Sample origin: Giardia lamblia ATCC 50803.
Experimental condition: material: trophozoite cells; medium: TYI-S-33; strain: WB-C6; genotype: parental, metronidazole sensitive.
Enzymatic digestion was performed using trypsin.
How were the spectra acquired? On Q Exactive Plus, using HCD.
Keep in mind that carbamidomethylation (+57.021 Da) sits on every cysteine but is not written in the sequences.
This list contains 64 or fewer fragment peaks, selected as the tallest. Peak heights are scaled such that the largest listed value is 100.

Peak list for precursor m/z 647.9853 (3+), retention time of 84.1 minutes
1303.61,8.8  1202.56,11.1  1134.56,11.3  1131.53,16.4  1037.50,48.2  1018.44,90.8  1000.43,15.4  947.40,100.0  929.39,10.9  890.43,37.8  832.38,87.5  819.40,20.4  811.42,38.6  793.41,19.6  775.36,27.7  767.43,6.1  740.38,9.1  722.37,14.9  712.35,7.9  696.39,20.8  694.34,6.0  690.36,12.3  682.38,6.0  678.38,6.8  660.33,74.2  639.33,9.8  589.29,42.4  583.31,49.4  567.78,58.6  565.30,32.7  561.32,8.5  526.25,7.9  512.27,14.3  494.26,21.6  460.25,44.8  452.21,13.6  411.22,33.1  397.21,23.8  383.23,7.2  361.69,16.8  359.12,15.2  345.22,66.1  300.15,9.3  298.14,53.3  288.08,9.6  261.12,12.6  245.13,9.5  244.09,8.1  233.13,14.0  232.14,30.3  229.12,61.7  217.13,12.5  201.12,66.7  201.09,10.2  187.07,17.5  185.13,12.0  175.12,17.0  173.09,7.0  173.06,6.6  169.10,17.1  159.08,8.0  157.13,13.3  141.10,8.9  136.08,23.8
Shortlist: {"VEPAELTAIADGDAEDIGR": "99%"}
PTMs: none | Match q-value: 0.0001 | From protein: Coiled-coil protein (GL50803_00113677, A0A644F1V6) | Protein's organism: Giardia intestinalis | Residues whose order the peaks leave open: V1-E2, P3-A4
Annotated peaks:
| m/z | ion |
|---|---|
| 141.10 | int(PA-CO) |
| 157.13 | int(AI-CO) |
| 159.08 | int(AD-CO) |
| 169.10 | int(PA) |
| 173.06 | int(DG) |
| 173.09 | int(TA) |
| 175.12 | y1 |
| 185.13 | int(AI) |
| 187.07 | int(AD) |
| 201.09 | int(AE) |
| 201.12 | a2 |
| 229.12 | b2 |
| 232.14 | y2 |
| 244.09 | int(ADG) |
| 288.08 | int(DGD) |
| 298.14 | int(EPA) |
| 300.15 | int(IAD) |
| 345.22 | y3 |
| 359.12 | int(ADGD) |
| 397.21 | b4 |
| 411.22 | int(PAEL) |
| 460.25 | y4 |
| 512.27 | int(PAELT) |
| 526.25 | b5 |
| 583.31 | int(PAELTA) |
| 589.29 | y5 |
| 639.33 | b6 |
| 660.33 | y6 |
| 722.37 | b7-H2O |
| 740.38 | b7 |
| 775.36 | y7 |
| 793.41 | b8-H2O |
| 811.42 | b8 |
| 832.38 | y8 |
| 929.39 | y9-H2O |
| 947.40 | y9 |
| 1000.43 | y10-H2O |
| 1018.44 | y10 |
| 1131.53 | y11 |
| 1202.56 | y12 |
| 1303.61 | y13 |